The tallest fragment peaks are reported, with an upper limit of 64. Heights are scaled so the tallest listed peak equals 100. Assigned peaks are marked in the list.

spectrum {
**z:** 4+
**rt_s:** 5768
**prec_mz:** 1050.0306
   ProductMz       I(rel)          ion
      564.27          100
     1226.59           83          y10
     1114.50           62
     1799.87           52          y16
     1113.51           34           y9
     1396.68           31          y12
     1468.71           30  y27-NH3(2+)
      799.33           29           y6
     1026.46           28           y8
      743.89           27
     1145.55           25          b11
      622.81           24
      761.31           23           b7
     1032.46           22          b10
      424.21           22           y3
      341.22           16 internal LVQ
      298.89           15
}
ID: QEGM(ox)EGLLGTLVQLLGSDDINVVTC(cam)AAGILSNLTC(cam)NNYK (strong)
Modified residues: oxidation on M4, carbamidomethylation on C25 and carbamidomethylation on C35
Elemental formula: C177H294N48O63S3
Calculated mass: 4196.0439 Da
Intensity explained: 63%
Species: Mus musculus
Order taken from the database: Q1-L7, L8-T10, V12-V23, T24-A27, G28-I29, N32-L33, T34-N36, N37-K39

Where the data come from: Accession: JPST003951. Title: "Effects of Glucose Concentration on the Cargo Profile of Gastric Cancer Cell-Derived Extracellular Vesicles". Source organism: Mus musculus. Experimental condition: strain: GAN-KP gastric cancer cells; material: extracellular vesicles from conditioned medium. The peptides come from proteins digested with trypsin. The peptides were measured on Q Exactive.